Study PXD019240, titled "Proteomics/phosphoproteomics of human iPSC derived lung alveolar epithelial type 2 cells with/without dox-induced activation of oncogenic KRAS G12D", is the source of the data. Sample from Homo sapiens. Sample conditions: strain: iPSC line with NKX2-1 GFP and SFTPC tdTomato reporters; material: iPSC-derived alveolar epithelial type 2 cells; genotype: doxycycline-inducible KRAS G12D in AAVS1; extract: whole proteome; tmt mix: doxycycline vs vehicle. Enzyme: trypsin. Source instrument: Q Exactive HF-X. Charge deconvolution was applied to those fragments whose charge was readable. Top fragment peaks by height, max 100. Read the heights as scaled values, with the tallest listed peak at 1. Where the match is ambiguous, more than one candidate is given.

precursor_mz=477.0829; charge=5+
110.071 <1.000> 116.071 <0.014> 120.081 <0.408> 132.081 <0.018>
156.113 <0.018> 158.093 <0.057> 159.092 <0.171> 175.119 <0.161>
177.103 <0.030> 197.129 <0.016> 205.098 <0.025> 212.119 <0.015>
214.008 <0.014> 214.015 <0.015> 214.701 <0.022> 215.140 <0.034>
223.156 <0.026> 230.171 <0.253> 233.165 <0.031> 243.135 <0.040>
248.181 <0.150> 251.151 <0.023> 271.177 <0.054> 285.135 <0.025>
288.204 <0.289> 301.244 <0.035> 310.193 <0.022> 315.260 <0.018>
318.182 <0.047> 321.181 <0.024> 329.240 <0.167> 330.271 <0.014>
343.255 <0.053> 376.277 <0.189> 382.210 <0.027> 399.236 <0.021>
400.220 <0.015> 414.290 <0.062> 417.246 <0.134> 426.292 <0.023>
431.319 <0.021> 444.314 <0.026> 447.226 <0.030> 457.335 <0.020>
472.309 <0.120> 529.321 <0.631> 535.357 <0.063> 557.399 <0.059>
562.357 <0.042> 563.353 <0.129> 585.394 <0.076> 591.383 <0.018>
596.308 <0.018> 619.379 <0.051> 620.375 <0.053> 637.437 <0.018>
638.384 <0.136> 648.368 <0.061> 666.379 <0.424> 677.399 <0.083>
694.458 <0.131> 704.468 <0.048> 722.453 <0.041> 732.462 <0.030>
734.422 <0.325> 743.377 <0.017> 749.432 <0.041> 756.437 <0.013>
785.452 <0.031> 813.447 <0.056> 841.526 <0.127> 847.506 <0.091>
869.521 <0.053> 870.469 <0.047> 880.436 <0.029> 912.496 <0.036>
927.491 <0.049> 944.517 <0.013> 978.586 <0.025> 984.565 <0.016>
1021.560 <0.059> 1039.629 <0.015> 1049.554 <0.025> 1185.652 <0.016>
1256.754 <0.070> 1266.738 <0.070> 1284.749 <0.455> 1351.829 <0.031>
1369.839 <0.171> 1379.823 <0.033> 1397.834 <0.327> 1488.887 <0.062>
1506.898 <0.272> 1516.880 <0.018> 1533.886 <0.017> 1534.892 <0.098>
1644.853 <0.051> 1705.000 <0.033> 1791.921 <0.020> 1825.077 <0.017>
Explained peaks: y1 = 175.119, y2 = 288.204, y3 = 417.246, y5 = 677.399, y6 = 734.422, y7 = 847.506, y8 = 984.565, b1 = 343.255, b2 = 414.290, b3 = 529.321, b4 = 666.379, b5 = 813.447, b6 = 870.469, b7 = 927.491, b8 = 1284.749, b9 = 1397.834, b10 = 1534.892, b12 = 1705.000, y1-NH3 = 158.093, y2-NH3 = 271.177, y3-H2O = 399.236, y3-NH3 = 400.220, b4-H2O = 648.368, b8-H2O = 1266.738, b9-H2O = 1379.823, b10-H2O = 1516.880, a1 = 315.260, a4 = 638.384, a5 = 785.452, a8 = 1256.754, a9 = 1369.839, a10 = 1506.898, internal-FG-CO = 177.103, internal-FG = 205.098, internal-IE-CO = 215.140, internal-LH-CO = 223.156, internal-IE = 243.135, internal-LH = 251.151, internal-HF = 285.135, internal-LGF = 318.182, internal-GFIE = 447.226, internal-GGK(tmt) = 472.309, internal-GGK(tmt)L = 585.394, internal-FGGK(tmt) = 619.379, H immonium = 110.071, F immonium = 120.081, whole tag = 230.171
Proposed sequence: (tmt)-LADHFGGK(tmt)LHLGFIEIR
Confidence: 99%
Precursor mass error: -0.2 ppm; Share of listed intensity explained: 73%; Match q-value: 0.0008; From protein: Putative RNA-binding protein Luc7-like 2 (LUC7L2, Q9Y383); Location: 206-222; Taxon: Homo sapiens; Order not fixed by the main ion series: F13-I14